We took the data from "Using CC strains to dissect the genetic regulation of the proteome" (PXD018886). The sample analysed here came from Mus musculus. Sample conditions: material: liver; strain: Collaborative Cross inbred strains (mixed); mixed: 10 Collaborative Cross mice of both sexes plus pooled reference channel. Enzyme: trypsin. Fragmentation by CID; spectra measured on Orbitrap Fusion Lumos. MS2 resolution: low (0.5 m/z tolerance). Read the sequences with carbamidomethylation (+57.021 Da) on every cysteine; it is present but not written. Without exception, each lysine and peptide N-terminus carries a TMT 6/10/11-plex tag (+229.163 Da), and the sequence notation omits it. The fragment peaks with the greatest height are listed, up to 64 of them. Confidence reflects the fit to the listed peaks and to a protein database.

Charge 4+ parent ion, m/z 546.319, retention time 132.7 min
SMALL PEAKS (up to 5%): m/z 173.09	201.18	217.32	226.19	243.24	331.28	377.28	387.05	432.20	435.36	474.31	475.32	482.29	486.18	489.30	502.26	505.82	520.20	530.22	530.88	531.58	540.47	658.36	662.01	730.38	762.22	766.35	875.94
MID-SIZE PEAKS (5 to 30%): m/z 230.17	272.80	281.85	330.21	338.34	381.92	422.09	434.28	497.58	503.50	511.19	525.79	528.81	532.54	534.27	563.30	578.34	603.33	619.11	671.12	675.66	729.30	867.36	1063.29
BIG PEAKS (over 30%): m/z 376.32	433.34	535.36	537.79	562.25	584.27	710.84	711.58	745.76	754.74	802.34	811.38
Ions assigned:
* 217.32 = y2 2+
* 281.85 = y3 2+
* 338.34 = y4 2+
* 376.32 = y1
* 377.28 = y1 iso1
* 381.92 = y5 2+
* 433.34 = y2
* 434.28 = y2 iso1
* 562.25 = y3
* 563.30 = y3 iso1
* 619.11 = b9 2+
* 671.12 = y10 2+
* 675.66 = b10 2+ or y4
* 710.84 = b11 2+
* 754.74 = b12 2+
* 811.38 = b13 2+
Leading candidate: SLLDALEQHLASLEGK
Estimated probability: 0.99
Other contenders: n/a
Elemental formula: C91[13C]8H166N22[15N]2O30 | Monoisotopic mass: 2181.2411 Da | Intensity explained: 42% | Bond coverage: 7 of 15 | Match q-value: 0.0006 | Observed mass: 2181.247 Da | Cleavage: one end was not made by the enzyme | Order not fixed by the main ion series: S1-L6, E7-H9, L10-A11